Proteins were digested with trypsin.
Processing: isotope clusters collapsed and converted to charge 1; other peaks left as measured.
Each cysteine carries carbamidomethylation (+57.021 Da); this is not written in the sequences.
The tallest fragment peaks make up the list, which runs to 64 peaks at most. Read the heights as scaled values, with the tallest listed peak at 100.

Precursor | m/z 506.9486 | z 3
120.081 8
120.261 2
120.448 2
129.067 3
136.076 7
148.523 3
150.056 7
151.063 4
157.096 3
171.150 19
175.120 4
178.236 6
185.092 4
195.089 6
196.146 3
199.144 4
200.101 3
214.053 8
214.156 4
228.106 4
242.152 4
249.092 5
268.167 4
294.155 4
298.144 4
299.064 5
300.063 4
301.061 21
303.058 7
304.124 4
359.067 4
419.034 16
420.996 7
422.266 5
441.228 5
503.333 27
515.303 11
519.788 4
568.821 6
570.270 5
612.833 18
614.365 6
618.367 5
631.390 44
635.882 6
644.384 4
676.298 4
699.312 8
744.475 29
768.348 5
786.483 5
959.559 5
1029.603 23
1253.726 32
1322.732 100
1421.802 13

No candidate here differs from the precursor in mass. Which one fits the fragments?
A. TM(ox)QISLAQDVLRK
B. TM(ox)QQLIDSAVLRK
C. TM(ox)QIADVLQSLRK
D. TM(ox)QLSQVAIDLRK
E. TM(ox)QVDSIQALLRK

Answer: C

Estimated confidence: confident
What each peak is: b2-CH4SO 185.092, b2 249.092, y7²⁺ 422.266, y4 503.333, y9²⁺ 515.303, y5-NH3 614.365, y5 631.390, y11²⁺ 635.882, b6 676.298, y6 744.475, y9 1029.603, y11-NH3 1253.726